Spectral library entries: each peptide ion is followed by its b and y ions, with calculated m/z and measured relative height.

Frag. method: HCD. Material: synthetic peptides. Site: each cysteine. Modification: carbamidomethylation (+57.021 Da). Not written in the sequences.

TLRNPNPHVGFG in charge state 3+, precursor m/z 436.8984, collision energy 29
696.379 = 19 b6
617.328 = 18 b11^2
613.309 = 69 y6
604.320 = 8 y11^2
582.336 = 12 b5
547.778 = 26 y10^2
543.794 = 41 b10^2
516.257 = 16 y5
515.283 = 13 b9^2
485.283 = 100 b4
465.749 = 19 b8^2
412.706 = 20 y8^2
397.219 = 13 b7^2
379.198 = 10 y4
371.240 = 20 b3
348.693 = 19 b6^2
291.672 = 12 b5^2
223.108 = 57 y2
215.139 = 17 b2

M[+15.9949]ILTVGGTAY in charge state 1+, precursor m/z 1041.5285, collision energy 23
860.455 = 100 b9
789.417 = 71 b8
781.409 = 44 y8
688.370 = 24 b7
668.325 = 67 y7
631.348 = 35 b6
574.327 = 67 b5
567.277 = 42 y6
475.258 = 42 b4
468.209 = 7 y5
374.211 = 35 b3
261.127 = 13 b2

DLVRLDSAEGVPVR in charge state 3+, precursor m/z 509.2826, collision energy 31
1056.532 = 27 b10
999.511 = 5 b9
870.468 = 27 b8
799.431 = 22 b7
727.410 = 8 y7
712.399 = 17 b6
656.373 = 32 y6
649.365 = 29 y12^2
599.831 = 8 y11^2
527.330 = 65 y5
484.288 = 9 b4
470.309 = 10 y4
400.219 = 4 b7^2
371.240 = 100 y3
274.187 = 8 y2
229.118 = 15 b2
186.124 = 24 y3^2
175.119 = 46 y1

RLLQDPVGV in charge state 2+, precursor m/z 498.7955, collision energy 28
879.505 = 28 b8
822.483 = 100 b7
723.415 = 38 b6
626.362 = 100 b5
511.335 = 14 b4
486.256 = 3 y5
440.256 = 4 b8^2
411.745 = 1 b7^2
383.277 = 5 b3
371.229 = 8 y4
362.211 = 35 b6^2
313.685 = 10 b5^2
274.176 = 2 y3
270.192 = 2 b2
256.171 = 2 b4^2
175.108 = 65 y2
118.086 = 17 y1

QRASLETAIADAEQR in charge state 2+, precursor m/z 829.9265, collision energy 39
1374.686 = 17 y13
1356.675 = 16 b13
1303.649 = 15 y12
1216.617 = 4 y11
1156.596 = 57 b11
1103.533 = 16 y10
1041.569 = 5 b10
974.490 = 20 y9
970.532 = 6 b9
873.442 = 12 y8
857.448 = 24 b8
802.405 = 12 y7
786.410 = 5 b7
689.321 = 17 y6
685.363 = 15 b6
618.284 = 5 y5
556.320 = 3 b5
503.257 = 100 y4
429.227 = 5 b8^2
303.178 = 55 y2
285.167 = 15 b2
175.119 = 74 y1

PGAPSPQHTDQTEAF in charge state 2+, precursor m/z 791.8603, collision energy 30
1428.639 = 3 y13
1357.602 = 17 y12
1346.597 = 10 b13
1217.555 = 10 b12
1173.517 = 20 y10
1116.507 = 17 b11
988.448 = 21 b10
948.406 = 21 y8
873.421 = 11 b9
772.374 = 29 b8
709.321 = 52 b14^2
679.305 = 11 y12^2
673.802 = 85 b13^2
635.315 = 18 b7
609.281 = 26 b12^2
595.272 = 11 y5
587.262 = 9 y10^2
558.757 = 25 b11^2
494.728 = 12 b10^2
467.214 = 6 y4
410.203 = 44 b5
366.166 = 2 y3
323.171 = 9 b4
237.123 = 39 y2
226.119 = 100 b3
166.086 = 36 y1
155.081 = 60 b2